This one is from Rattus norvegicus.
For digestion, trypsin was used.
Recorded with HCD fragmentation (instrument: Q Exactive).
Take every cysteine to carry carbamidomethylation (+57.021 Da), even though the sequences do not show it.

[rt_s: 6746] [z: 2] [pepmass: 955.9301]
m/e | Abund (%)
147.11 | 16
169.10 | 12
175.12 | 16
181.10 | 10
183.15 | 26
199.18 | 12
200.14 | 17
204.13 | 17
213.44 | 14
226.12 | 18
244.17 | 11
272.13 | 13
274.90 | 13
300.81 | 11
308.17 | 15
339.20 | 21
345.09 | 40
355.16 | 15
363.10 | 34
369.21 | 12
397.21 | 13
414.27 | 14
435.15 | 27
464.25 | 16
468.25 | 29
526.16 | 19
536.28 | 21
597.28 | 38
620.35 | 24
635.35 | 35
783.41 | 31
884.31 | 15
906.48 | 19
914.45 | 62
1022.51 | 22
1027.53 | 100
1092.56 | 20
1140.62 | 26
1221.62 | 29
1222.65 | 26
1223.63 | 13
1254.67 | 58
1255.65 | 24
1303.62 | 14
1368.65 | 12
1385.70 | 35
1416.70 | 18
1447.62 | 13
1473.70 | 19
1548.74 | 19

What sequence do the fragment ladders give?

The neutral mass of the precursor (m/z 955.9301, 2+) is 1909.846 Da.

y ladder, read from the C-terminal end, beginning with water plus a proton (19.018):
y1 147.11: +128.09 = K
y2 204.13: +57.02 = G
y4 464.25: +260.12 = a mass that would fit L/I + M(+15.99), or P + Y
y5 620.35: +156.10 = R
y6 783.41: +163.06 = Y
y7 914.45: +131.04 = M
y8 1027.53: +113.08 = L/I
y9 1140.62: +113.09 = L/I
y10 1254.67: +114.05 = N
y11 1385.70: +131.03 = M
From the final y ion to the whole peptide (MH+): 525.15 = a gap, not read here

b ions in order from the N-terminus, measured from a proton (1.007):
b? 363.10: +362.09 = a gap, not read here
b? 526.16: +163.06 = Y
b? 884.31: +358.15 = a gap, not read here

That gives <gap 362.09>YMNLLMYR<gap 260.12>GK; these steps do not settle the rest. Mass does not tell L from I, so L stands for either.

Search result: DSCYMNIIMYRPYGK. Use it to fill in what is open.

DSC(+57.02) accounts for the 362.09 gap (calc. 362.090).
PY accounts for the 260.12 gap (calc. 260.116).
The whole peptide comes to 1909.852 Da, against 1909.846 measured.

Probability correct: 99%
Fragment matches:
ion	m/z
y1	147.11
y2	204.13
b3-H2O	345.09
b3	363.10
y4	464.25
b4	526.16
y5	620.35
y6	783.41
b7	884.31
y7	914.45
y8	1027.53
y9	1140.62
y10	1254.67
y11-NH3	1368.65
y11	1385.70
b11	1447.62
y12	1548.74